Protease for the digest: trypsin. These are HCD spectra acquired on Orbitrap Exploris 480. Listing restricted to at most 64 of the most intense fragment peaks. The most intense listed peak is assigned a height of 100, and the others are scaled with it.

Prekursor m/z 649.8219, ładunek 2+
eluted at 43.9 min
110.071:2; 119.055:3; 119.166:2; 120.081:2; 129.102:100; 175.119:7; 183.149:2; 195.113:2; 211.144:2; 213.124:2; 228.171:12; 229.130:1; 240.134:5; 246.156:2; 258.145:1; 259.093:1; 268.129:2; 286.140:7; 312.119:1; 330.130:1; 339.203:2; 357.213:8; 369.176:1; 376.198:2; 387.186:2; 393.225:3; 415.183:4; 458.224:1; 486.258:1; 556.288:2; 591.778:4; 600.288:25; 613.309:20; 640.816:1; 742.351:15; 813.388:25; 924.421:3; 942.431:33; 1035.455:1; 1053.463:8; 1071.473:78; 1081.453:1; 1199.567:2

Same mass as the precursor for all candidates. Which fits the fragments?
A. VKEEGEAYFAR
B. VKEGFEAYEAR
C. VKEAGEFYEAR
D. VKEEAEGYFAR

Option D.

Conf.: almost certain, 99%
Ions assigned:
120.081: F immonium
175.119: y_1
211.144: b_2-NH3
228.171: b_2
229.130: y_2-NH3
240.134: int(KE-H2O)
246.156: y_2
258.145: int(KE)
259.093: int(EE)
312.119: int(EEA-H2O)
330.130: int(EEA)
339.203: b_3-H2O
357.213: b_3
369.176: int(KEE-H2O)
376.198: y_3-NH3
387.186: int(KEE)
393.225: y_3
458.224: int(KEEA)
486.258: b_4
556.288: y_4
591.778: y_10-NH3²⁺
600.288: y_10²⁺
613.309: y_5
640.816: p-H2O²⁺
742.351: y_6
813.388: y_7
924.421: y_8-H2O
942.431: y_8
1053.463: y_9-H2O
1071.473: y_9
1199.567: y_10